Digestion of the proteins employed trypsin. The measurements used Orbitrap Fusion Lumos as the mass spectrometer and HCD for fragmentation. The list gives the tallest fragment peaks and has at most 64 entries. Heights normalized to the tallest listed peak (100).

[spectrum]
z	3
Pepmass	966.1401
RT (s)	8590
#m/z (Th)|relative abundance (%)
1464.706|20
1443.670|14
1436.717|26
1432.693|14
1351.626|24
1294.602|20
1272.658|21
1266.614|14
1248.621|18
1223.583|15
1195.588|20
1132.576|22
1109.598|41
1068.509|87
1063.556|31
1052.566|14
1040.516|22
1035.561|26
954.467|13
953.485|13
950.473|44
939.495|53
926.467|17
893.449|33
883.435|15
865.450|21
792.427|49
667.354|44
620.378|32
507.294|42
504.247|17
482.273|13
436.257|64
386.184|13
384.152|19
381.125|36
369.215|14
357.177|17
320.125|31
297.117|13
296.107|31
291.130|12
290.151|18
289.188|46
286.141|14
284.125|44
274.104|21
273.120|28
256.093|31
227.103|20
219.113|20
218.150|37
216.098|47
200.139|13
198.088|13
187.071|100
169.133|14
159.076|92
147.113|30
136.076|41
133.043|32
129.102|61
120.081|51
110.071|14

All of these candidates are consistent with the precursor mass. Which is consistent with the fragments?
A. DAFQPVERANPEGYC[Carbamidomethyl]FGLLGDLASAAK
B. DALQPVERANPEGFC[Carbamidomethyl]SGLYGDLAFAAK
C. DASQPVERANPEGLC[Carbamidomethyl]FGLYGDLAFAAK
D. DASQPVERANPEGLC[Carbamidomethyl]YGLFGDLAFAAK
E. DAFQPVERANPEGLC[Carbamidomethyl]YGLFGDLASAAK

Option D, DASQPVERANPEGLC[Carbamidomethyl]YGLFGDLAFAAK. In terms of matched b and y ions, the counts are 4 for A, 8 for B, 17 for C, 19 for D and 4 for E.

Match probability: 99%
Fragment ions:
b2 187.071
a2 159.076
b10 1068.509
y4 436.257
y1-H2O 129.102
y9 939.495
F immonium 120.081
y8 792.427
int. SQ 216.098
y3 289.188
int. PVERAN 667.354
int. PEG 284.125
y5 507.294
y11 1109.598
Y immonium 136.076
y2 218.150
int. C[Carbamidomethyl]YG 381.125
y6 620.378
C(cam) immonium 133.043
int. FGD 320.125
b3-H2O 256.093
y1 147.113
y10-NH3 1035.561
a14 1436.717
b13 1351.626
a10 1040.516
b3 274.104
y12 1272.658
b12 1294.602
int. AF 219.113
b14 1464.706
int. PE 227.103
b4-H2O 384.152
int. AFA 290.151
a9 926.467
int. GDLA 357.177
b8 883.435
a12 1266.614
int. GDL 286.141
y13 1432.693
int. SQ-H2O 198.088
b9 954.467
int. PVER 482.273
y2-H2O 200.139